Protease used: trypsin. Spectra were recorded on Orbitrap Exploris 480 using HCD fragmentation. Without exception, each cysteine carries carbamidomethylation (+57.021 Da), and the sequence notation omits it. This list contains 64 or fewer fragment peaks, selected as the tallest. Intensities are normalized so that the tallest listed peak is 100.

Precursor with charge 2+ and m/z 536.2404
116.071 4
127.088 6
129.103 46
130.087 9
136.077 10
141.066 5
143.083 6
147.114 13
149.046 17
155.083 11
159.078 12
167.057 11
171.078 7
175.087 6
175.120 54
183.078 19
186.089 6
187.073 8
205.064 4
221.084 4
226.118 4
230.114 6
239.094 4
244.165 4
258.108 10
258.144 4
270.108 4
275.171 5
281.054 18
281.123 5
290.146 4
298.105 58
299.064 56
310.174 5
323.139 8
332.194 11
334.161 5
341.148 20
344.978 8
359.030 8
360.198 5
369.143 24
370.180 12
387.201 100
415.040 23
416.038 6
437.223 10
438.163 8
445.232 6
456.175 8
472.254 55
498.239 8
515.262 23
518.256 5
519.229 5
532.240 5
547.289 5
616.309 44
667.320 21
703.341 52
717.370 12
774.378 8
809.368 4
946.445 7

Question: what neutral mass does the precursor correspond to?
1070.466 Da, i.e. (m/z − 1.00728) × 2.

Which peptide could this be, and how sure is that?
(-17.03)-QADASTQPDR
Posterior probability: 99%

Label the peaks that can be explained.
int. AS-H2O = 141.07; a2+ = 155.08; int. AS = 159.08; y1+ = 175.12; b2+ = 183.08; int. AD = 187.07; int. QP = 226.12; int. TQ = 230.11; int. ADA = 258.11; a3+ = 270.11; y2+ = 290.15; b3+ = 298.11; a4+ = 341.15; b4+ = 369.14; y3+ = 387.20; b5-H2O+ = 438.16; b5+ = 456.18; y4+ = 515.26; y5+ = 616.31; y6+ = 703.34; y7+ = 774.38

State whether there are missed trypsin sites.
None were missed.

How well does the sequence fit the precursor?
The computed m/z is 536.2387; the error is therefore +3.2 ppm.

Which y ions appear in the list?
y1, y2, y3, y4, y5, y6 and y7.